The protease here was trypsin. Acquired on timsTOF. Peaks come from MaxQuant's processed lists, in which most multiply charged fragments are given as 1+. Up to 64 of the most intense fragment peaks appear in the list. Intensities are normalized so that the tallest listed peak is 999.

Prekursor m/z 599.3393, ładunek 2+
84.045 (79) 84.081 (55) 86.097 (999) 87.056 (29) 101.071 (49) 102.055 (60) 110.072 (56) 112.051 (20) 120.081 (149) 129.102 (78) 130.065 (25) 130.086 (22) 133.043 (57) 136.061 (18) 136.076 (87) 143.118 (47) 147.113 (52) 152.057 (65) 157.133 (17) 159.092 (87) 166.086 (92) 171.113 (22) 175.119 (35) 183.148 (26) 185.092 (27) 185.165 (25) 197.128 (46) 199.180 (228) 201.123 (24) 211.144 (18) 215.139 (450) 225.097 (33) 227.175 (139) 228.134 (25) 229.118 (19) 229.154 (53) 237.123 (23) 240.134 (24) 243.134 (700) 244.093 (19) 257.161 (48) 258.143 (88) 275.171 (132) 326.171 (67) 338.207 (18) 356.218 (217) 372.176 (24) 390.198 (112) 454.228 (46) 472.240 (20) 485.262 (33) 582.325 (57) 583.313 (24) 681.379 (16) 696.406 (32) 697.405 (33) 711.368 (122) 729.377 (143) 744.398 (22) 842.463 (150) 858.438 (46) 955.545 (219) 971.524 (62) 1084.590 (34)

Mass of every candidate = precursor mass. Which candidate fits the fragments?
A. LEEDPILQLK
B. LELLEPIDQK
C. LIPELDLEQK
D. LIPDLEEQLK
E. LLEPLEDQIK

Result: B, LELLEPIDQK. Matching b and y ions: 5 for A, 9 for B, 6 for C, 5 for D and 6 for E.

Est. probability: 99%
Peak labels: 147.113 -> y1 | 275.171 -> y2 | 390.198 -> y3 | 729.377 -> y6 | 842.463 -> y7 | 955.545 -> y8 | 1084.590 -> y9 | 243.134 -> b2 | 356.218 -> b3 | 129.102 -> y1-H2O | 130.086 -> y1-NH3 | 257.161 -> y2-H2O | 258.143 -> y2-NH3 | 582.325 -> y5-H2O | 583.313 -> y5-NH3 | 711.368 -> y6-H2O | 338.207 -> b3-H2O | 215.139 -> a2 | 183.148 -> PI-CO internal | 199.180 -> LL-CO internal | 201.123 -> ID-CO internal | 211.144 -> PI internal | 227.175 -> LL internal | 229.118 -> ID internal | 244.093 -> DQ internal | 326.171 -> PID internal | 454.228 -> PIDQ internal | 485.262 -> ELLE internal | 84.045 -> E-H2O immonium | 84.081 -> K-NH3 immonium | 86.097 -> L/I immonium | 101.071 -> Q immonium | 102.055 -> E immonium